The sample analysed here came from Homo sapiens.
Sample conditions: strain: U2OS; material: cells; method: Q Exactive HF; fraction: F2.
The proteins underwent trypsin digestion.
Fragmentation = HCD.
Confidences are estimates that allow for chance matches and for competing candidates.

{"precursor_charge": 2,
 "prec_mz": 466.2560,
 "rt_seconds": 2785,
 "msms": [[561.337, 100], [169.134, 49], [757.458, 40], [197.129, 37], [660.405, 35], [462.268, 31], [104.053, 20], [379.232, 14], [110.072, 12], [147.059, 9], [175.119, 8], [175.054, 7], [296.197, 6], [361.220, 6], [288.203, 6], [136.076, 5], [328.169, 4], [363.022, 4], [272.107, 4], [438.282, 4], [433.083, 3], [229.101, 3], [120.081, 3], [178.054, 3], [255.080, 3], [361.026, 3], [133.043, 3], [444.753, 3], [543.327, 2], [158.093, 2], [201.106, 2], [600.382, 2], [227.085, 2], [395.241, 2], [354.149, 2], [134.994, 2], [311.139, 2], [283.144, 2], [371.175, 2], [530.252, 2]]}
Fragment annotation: 175.12 is y1 +R, 361.22 is y3 +SV, 462.27 is y4 +T, 561.34 is y5 +V, 660.41 is y6 +V, 757.46 is y7 +P, 379.23 is y7^2, 175.05 is b1 +(+43.01)-M, 272.11 is b2 +P, 371.18 is b3 +V, 158.09 is y1-NH3, 543.33 is y5-H2O, 147.06 is a1, 169.13 is internal PV-CO, 197.13 is internal PV, 296.20 is internal PVV, 104.05 is M immonium
What it could be:
#1 (+43.01)-MPVVTSVR (prob. 0.99)
Calculated mass: 930.4957 Da; Precursor mass error: +1.9 ppm; Share of listed intensity explained: 83%; Cleavages seen: 6 of 7; Protein's organism: Homo sapiens; Order not shown by the fragments: S6-V7